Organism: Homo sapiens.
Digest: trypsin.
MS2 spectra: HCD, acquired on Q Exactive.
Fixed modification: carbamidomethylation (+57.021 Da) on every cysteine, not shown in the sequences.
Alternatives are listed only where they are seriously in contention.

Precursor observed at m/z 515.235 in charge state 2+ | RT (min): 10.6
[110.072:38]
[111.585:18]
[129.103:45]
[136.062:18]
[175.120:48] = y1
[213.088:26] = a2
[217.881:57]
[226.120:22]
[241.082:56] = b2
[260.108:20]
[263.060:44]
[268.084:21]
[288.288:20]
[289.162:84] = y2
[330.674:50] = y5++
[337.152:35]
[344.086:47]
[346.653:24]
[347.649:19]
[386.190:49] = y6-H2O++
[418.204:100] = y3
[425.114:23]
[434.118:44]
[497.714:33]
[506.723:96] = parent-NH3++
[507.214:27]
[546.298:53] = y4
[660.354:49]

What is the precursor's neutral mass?
The calculation (m/z − 1.00728) × 2 returns 1028.455 Da.

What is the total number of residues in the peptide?
Residues: 8.

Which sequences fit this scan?
[Gln->pyro-Glu]-QEENKENR (99%)

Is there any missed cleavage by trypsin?
Missed after K5; count 1.

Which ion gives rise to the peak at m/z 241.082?
The peak at m/z 241.082 comes from b2, that is, the first 2 residues (QE), charge 1+.

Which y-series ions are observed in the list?
y1, y2, y3, y4 and y5.